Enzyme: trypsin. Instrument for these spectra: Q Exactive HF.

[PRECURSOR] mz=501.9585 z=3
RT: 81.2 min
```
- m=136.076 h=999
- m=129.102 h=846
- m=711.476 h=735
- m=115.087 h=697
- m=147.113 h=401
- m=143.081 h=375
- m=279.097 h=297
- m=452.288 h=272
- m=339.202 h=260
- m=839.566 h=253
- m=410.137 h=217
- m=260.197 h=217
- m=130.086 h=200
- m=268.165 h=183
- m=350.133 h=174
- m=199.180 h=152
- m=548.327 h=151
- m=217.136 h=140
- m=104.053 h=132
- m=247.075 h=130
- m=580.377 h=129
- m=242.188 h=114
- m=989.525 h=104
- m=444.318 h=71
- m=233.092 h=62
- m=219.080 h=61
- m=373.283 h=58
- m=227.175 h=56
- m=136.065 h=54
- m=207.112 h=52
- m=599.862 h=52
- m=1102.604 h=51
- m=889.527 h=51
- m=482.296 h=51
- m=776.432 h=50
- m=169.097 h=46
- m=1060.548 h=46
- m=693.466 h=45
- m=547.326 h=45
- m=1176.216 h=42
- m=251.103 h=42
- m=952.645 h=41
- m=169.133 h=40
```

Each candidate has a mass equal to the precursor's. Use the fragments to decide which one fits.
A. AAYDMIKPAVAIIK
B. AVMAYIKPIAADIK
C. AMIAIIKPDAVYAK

Option A, AAYDMIKPAVAIIK. Per candidate, the matched b and y ions number 9 for A, 2 for B and 1 for C.

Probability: 99%
Marked peaks:
* 104.05 = imm(M)
* 115.09 = a2
* 129.10 = y1-H2O
* 130.09 = y1-NH3
* 136.08 = imm(Y)
* 143.08 = b2
* 147.11 = y1
* 169.10 = int. PA
* 199.18 = int. II-CO
* 219.08 = int. DM-CO
* 227.18 = int. II
* 242.19 = y2-H2O
* 247.08 = int. DM
* 251.10 = int. YD-CO
* 260.20 = y2
* 268.17 = int. PAV
* 279.10 = int. YD
* 339.20 = int. PAVA
* 350.13 = int. AYD
* 373.28 = y3
* 410.14 = int. YDM
* 444.32 = y4
* 452.29 = int. PAVAI
* 599.86 = y11^2
* 711.48 = y7
* 839.57 = y8
* 1060.55 = b10